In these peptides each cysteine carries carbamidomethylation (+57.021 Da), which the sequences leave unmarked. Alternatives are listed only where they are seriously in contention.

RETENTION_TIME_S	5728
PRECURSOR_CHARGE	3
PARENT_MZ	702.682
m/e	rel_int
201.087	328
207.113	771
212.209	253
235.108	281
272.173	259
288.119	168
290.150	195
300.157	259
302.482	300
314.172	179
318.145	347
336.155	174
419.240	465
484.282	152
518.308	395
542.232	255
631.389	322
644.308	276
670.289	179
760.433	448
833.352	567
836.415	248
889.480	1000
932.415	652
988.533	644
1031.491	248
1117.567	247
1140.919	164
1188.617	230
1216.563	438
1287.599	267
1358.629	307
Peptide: SFTVAELAAGQVVYQHDDR 99%
Molecular formula: C92H140N26O31
Monoisotopic mass: 2105.0178 Da
Matched intensity: 51%
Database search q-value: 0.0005
Protein: FRAS1-related extracellular matrix protein 2 (FREM2, Q5SZK8)
Residues: 506-524
Protein's organism: Homo sapiens
Matched peaks: 207.113 = a2+; 932.415 = y7+; 833.352 = y6+; 1216.563 = y10+; 318.145 = b3-H2O+; 201.087 = int(AE); 235.108 = b2+; 644.308 = y11++; 1287.599 = y11+; 300.157 = int(VAE); 542.232 = y4+; 836.415 = y15++; 1031.491 = y8+; 290.150 = y2+; 670.289 = y5+; 314.172 = int(AEL); 336.155 = b3+
Likely interfering peptide: ESAEVEEIVFPR (2+, m/z 702.85): 272.173 = y2+; 288.119 = b3+; 419.240 = y3+; 518.308 = y4+; 631.389 = y5+; 760.433 = y6+; 889.480 = y7+

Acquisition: The sample originates from Homo sapiens. Experimental condition: method: label-free LC-MS/MS, Q Exactive HF-X. Digestion was done with trypsin. Fragmentation type: HCD.